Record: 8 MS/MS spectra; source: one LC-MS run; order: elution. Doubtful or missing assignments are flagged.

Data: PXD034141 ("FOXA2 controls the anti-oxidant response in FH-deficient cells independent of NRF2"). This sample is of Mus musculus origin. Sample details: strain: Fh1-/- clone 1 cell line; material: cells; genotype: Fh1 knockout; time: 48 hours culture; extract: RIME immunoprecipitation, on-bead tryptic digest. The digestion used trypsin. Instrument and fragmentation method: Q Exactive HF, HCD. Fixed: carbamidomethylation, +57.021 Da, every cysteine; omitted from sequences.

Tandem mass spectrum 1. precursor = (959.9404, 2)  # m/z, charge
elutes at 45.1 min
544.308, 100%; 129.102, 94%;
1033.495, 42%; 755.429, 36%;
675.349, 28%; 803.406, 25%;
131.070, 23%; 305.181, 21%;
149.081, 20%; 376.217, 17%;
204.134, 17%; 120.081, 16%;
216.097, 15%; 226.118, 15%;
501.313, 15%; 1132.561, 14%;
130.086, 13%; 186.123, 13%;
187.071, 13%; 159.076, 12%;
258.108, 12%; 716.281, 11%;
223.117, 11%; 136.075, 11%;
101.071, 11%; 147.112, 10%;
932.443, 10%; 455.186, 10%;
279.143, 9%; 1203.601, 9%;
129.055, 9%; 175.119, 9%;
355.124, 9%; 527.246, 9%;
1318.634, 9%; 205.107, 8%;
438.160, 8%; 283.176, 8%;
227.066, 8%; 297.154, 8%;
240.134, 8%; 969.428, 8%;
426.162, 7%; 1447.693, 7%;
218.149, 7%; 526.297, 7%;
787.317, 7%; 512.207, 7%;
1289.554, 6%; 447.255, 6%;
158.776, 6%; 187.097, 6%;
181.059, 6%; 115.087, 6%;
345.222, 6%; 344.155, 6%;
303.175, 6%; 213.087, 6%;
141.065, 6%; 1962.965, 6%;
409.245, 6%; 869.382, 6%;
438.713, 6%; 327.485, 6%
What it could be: {"N[+0.9840]AASQQDAVTEGAMPAATGK": "99%"}
Modifications: deamidation on N1; Calculated mass: 1917.8738 Da; Precursor mass error: -3.9 ppm; Matched intensity: 61%; Cleavages seen: 15 of 19; Residues the ladder does not order: N1-A2, S4-Q6, G12-A13
Peak labels: 101.071 immonium Q, 129.102 y1-H2O, 130.086 y1-NH3, 147.112 y1, 159.076 a2, 186.123 y2-H2O, 187.071 b2, 204.134 y2, 216.097 int. SQ, 240.134 int. PAA, 258.108 b3, 305.181 y3, 344.155 int. SQQ, 376.217 y4, 447.255 y5, 455.186 b5-H2O, 526.297 y6-H2O, 544.308 y6, 675.349 y7, 716.281 b7, 787.317 b8, 803.406 y9, 932.443 y10, 969.428 b10-H2O, 1033.495 y11, 1132.561 y12, 1203.601 y13, 1318.634 y14

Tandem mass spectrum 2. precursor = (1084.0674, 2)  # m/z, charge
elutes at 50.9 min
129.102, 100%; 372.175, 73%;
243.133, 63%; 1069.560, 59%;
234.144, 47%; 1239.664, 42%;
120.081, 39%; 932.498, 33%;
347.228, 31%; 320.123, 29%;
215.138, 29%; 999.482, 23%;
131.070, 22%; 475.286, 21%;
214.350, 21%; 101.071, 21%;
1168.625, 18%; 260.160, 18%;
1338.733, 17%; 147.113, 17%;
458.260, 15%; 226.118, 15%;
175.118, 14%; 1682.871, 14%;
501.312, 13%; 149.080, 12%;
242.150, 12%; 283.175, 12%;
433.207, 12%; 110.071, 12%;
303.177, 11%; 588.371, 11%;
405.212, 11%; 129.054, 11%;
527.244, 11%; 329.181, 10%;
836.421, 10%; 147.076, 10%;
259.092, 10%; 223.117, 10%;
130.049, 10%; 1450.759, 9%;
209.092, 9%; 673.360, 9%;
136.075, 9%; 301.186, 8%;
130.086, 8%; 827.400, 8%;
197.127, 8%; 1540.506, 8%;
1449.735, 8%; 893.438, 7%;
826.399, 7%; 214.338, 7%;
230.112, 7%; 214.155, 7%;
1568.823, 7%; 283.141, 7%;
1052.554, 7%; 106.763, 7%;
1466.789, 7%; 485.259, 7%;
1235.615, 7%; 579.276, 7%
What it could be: {"IEELN[+0.9840]TQVAVHSEQIQISK": "70%", "IEELNTQ[+0.9840]VAVHSEQIQISK": "25%"}
Localization is not certain.
Peak labels (first sequence): 101.071 immonium Q, 110.071 immonium H, 129.102 y1-H2O, 130.086 y1-NH3, 147.113 y1, 214.155 int. QI-CO, 215.138 a2, 230.112 int. TQ, 234.144 y2, 242.150 int. QI, 243.133 b2, 259.092 int. EE, 329.181 int. TQV, 347.228 y3, 372.175 b3, 458.260 y4-NH3, 475.286 y4, 485.259 b4, 588.371 y5, 932.498 y8, 1069.560 y9, 1168.625 y10, 1235.615 b11, 1239.664 y11, 1338.733 y12, 1466.789 y13, 1682.871 y15

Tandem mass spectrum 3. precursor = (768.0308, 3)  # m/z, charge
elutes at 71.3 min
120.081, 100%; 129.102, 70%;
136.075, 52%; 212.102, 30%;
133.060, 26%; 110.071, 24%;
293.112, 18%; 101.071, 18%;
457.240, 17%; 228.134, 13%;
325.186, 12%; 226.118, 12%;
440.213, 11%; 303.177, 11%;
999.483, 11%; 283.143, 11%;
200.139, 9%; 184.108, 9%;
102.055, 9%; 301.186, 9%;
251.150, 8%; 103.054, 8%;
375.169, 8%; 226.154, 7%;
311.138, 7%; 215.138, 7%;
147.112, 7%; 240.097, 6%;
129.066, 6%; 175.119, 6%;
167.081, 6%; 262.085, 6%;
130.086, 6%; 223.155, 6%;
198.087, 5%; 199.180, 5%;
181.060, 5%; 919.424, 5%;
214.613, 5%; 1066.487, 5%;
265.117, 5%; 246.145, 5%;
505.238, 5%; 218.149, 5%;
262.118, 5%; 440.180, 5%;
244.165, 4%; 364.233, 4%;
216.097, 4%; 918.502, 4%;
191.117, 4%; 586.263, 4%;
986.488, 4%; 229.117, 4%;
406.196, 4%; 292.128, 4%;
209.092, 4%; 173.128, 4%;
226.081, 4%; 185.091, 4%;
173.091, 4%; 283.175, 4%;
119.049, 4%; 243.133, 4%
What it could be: {"FNKDQQSAFYEILNM[+15.9949]PNLN": "90%"}
Modifications: oxidation on M15; Calculated mass: 2301.0736 Da; Precursor mass error: -1.3 ppm; Matched intensity: 43%; Cleavages seen: 7 of 18; Residues the ladder does not order: F1-N2, K3-D4, Q5-A8, Y10-M15, P16-N17
Peak labels: 101.071 immonium Q, 102.055 immonium E, 120.081 immonium F, 133.060 y1, 136.075 immonium Y, 228.134 y2-H2O, 229.117 y2-NH3, 246.145 y2, 262.118 b2, 325.186 int. PNL, 375.169 int. LNM[+15.9949], 406.196 int. YEI, 440.180 int. FYE, 440.213 y4-NH3, 457.240 y4, 505.238 b4, 919.424 b8, 1066.487 b9

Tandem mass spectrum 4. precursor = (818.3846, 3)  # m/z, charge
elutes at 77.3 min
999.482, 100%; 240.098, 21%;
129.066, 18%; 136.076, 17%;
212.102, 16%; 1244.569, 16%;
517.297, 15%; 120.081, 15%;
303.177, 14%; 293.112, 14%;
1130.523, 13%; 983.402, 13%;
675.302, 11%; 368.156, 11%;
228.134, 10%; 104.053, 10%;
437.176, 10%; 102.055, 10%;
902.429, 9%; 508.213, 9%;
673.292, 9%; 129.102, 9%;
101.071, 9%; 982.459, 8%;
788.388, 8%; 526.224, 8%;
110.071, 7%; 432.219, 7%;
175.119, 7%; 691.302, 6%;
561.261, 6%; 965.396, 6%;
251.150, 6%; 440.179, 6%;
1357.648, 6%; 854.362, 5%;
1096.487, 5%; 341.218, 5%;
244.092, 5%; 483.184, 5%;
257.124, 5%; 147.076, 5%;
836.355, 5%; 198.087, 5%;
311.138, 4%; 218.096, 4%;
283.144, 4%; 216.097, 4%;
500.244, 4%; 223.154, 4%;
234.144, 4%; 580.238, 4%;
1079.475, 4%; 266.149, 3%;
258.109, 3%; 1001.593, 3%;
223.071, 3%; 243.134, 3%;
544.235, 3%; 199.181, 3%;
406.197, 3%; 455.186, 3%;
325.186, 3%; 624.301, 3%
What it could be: no confident match

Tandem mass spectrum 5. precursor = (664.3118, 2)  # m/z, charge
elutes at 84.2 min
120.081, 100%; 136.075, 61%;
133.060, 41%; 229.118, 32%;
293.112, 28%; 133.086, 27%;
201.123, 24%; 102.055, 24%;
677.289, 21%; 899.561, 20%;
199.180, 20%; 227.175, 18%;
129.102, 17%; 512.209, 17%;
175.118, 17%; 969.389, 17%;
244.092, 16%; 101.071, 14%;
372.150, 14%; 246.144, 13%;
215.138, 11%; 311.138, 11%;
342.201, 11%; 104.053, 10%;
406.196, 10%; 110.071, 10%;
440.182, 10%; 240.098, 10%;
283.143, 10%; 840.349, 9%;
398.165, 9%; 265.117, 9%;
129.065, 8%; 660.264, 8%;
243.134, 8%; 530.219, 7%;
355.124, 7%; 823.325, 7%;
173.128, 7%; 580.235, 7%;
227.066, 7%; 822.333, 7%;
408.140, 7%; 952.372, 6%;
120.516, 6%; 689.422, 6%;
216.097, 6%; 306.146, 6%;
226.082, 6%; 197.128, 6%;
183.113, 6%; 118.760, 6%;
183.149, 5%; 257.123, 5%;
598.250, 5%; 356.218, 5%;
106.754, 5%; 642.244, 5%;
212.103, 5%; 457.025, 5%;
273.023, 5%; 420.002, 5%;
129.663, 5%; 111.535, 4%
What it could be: {"DQQSAFYEILN": "99%"}
Modifications: none; Calculated mass: 1326.6092 Da; Precursor mass error: -0.1 ppm; Matched intensity: 71%; Cleavages seen: 8 of 10; Residues the ladder does not order: D1-Q2, S4-A5
Peak labels: 101.071 immonium Q, 102.055 immonium E, 120.081 immonium F, 133.060 y1, 136.075 immonium Y, 199.180 int. IL-CO, 215.138 int. EI-CO, 216.097 a2, 226.082 b2-H2O, 227.066 b2-NH3, 227.175 int. IL, 229.118 y2-NH3, 243.134 int. EI, 244.092 b2, 246.144 y2, 257.123 int. QQ, 265.117 int. YE-CO, 283.143 int. FY-CO, 293.112 int. YE, 306.146 int. SAF, 311.138 int. FY, 342.201 y3-NH3, 355.124 b3-NH3, 356.218 int. EIL, 372.150 b3, 406.196 int. YEI, 440.182 int. FYE, 512.209 b5-H2O, 530.219 b5, 660.264 b6-NH3, 677.289 b6, 822.333 b7-H2O, 823.325 b7-NH3, 840.349 b7, 952.372 b8-NH3, 969.389 b8

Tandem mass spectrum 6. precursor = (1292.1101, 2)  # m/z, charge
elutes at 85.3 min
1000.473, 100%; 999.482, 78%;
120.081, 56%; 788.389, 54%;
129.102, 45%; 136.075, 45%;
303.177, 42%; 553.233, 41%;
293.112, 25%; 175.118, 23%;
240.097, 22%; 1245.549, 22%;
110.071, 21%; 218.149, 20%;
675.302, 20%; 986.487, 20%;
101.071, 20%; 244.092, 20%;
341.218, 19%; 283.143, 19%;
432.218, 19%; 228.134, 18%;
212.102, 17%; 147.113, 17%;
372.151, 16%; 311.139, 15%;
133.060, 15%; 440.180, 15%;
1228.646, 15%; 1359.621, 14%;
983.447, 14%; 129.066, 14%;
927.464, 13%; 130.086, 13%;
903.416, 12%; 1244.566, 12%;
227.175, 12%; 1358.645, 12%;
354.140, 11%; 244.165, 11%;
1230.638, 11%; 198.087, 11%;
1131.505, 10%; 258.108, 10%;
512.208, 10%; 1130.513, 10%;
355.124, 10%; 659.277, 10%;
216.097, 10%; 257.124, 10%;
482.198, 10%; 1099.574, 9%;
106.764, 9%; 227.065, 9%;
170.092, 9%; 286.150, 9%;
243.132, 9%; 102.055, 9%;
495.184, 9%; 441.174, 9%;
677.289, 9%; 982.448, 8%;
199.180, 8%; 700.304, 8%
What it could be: {"KDQQSAFYEILNM[+15.9949]PNLNEEQR": "90%"}
Modifications: oxidation on M13; Calculated mass: 2582.2071 Da; Precursor mass error: -0.6 ppm; Matched intensity: 35%; Cleavages seen: 6 of 20; Residues the ladder does not order: K1-M13, P14-N15, N17-E18
Peak labels: 101.071 immonium Q, 102.055 immonium E, 120.081 immonium F, 136.075 immonium Y, 175.118 y1, 286.150 y2-NH3, 303.177 y2, 341.218 int. ILN, 372.151 int. DQQ, 432.218 y3, 440.180 int. FYE, 675.302 y5, 788.389 y6, 982.448 y8-NH3, 999.482 y8

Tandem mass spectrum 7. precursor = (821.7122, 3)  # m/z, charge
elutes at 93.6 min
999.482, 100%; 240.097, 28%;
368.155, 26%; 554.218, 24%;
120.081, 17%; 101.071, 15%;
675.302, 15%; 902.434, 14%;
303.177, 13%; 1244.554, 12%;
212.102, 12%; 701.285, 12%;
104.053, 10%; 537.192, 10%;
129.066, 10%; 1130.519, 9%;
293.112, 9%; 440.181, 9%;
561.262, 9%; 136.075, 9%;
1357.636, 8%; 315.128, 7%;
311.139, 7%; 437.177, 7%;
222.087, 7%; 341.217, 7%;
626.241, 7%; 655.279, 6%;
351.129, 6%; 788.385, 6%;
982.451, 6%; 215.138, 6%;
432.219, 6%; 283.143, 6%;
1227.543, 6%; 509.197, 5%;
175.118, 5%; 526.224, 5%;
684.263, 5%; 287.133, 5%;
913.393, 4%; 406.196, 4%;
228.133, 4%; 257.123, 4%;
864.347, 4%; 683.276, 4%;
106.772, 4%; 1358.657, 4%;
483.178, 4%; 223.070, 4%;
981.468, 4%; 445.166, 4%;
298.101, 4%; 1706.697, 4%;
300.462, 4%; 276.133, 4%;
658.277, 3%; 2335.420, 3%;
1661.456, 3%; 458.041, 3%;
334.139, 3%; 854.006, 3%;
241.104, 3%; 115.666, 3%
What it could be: {"EQQN[-17.0265]AFYEILNMPNLNEEQR": "50%", "EQQ[-17.0265]NAFYEILNMPNLNEEQR": "15%", "EQ[-17.0265]QNAFYEILNMPNLNEEQR": "10%"}
Localization is not certain.
Peak labels (first sequence): 101.071 immonium Q, 104.053 immonium M, 120.081 immonium F, 136.075 immonium Y, 175.118 y1, 212.102 int. PN, 228.133 int. LN, 240.097 b2-H2O, 257.123 int. QQ, 283.143 int. FY-CO, 293.112 int. YE, 303.177 y2, 311.139 int. FY, 341.217 int. ILN, 368.155 b3-H2O, 406.196 int. YEI, 432.219 y3, 440.181 int. FYE, 483.178 b4, 526.224 a5, 537.192 b5-NH3, 554.218 b5, 561.262 y4, 658.277 y5-NH3, 675.302 y5, 683.276 b6-H2O, 684.263 b6-NH3, 701.285 b6, 788.385 y6, 864.347 b7, 902.434 y7, 981.468 y8-H2O, 982.451 y8-NH3, 999.482 y8, 1130.519 y9, 1227.543 y10-NH3, 1244.554 y10, 1357.636 y11

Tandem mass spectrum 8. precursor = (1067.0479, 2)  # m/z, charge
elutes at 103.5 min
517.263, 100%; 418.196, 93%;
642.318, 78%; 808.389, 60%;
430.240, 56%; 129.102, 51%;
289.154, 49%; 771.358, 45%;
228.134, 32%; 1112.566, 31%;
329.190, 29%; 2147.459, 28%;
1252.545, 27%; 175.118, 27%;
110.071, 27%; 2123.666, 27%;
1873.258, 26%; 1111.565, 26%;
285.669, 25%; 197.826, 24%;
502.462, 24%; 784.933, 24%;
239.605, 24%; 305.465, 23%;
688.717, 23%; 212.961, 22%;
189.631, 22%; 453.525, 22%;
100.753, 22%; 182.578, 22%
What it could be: {"[+27.9949]-FLEVQYLTGGLIEPDTPGR": "90%"}
Modifications: formylation on the N-terminus; Calculated mass: 2132.0790 Da; Precursor mass error: +1.1 ppm; Matched intensity: 57%; Cleavages seen: 10 of 18; Residues the ladder does not order: F1-L2, Q5-Y6, L7-T8, G9-I12, P14-D15, P17-G18
Peak labels: 175.118 y1, 228.134 int. VQ, 289.154 b2, 329.190 y3, 418.196 b3, 430.240 y4, 517.263 b4, 642.318 y6, 771.358 y7, 808.389 b6, 1111.565 y11, 1112.566 y11 isotope